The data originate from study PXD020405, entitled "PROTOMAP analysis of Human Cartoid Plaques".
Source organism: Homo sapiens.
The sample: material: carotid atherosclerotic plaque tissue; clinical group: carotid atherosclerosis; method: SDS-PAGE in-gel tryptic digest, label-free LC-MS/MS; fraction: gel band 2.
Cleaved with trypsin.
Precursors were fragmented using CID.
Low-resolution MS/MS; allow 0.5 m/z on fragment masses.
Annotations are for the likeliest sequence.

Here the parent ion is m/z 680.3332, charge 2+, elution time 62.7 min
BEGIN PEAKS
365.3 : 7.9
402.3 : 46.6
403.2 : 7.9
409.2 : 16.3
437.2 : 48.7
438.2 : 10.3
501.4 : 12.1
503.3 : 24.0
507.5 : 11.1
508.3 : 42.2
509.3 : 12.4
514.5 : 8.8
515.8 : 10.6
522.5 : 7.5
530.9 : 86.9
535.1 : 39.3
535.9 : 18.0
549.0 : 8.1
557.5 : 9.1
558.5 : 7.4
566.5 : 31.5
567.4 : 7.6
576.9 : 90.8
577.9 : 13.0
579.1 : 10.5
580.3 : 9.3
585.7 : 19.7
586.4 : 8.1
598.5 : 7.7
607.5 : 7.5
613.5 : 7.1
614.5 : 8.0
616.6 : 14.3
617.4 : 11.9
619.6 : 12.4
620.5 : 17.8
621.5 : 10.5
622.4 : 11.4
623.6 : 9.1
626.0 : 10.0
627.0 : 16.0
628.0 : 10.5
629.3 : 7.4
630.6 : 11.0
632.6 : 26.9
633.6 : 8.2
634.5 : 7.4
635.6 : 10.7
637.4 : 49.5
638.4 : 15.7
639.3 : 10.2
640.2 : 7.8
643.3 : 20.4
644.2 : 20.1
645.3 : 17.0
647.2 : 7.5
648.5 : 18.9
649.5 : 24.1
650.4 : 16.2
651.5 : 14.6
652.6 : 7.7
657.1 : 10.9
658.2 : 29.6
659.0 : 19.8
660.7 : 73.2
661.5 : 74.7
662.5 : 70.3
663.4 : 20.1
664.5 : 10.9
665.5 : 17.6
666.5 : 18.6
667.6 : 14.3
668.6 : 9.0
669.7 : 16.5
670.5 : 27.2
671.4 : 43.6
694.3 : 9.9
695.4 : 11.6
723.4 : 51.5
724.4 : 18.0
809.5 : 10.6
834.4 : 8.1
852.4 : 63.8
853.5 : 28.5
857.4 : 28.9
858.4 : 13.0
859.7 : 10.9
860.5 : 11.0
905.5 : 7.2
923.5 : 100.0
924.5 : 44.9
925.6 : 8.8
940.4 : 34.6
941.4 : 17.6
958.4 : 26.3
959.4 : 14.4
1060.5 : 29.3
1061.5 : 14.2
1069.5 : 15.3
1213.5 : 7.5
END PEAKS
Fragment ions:
  402.3 y4
  403.2 y4 isotope
  409.2 a4
  437.2 b4
  438.2 b4 isotope
  503.3 y5
  508.3 b5
  509.3 b5 isotope
  530.9 y10++
  566.5 y11++
  637.4 b6
  638.4 b6 isotope
  666.5 y6
  671.4 prec-H2O++
  694.3 b7
  723.4 y7
  724.4 y7 isotope
  834.4 y8-H2O
  852.4 y8
  853.5 y8 isotope
  857.4 b8
  858.4 b8 isotope
  905.5 y9-H2O
  923.5 y9
  924.5 y9 isotope
  940.4 b9-H2O
  941.4 b9-H2O isotope
  958.4 b9
  959.4 b9 isotope
  1060.5 y10
  1061.5 y10 isotope
  1213.5 b12
Shortlist:
1. [Formyl]-VTAHAEGYTPSAK: 85%
2. anything else: 15%
Modified residues: formylation on the N-terminus
Theoretical neutral mass: 1358.6466 Da
Error: +3.8 ppm
Intensity explained: 46%
Bonds covered: 9 of 12
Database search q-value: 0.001
Source protein: Adipocyte enhancer-binding protein 1 (AEBP1, Q8IUX7)
Residues: 953-965
Observed mass: 1358.652 Da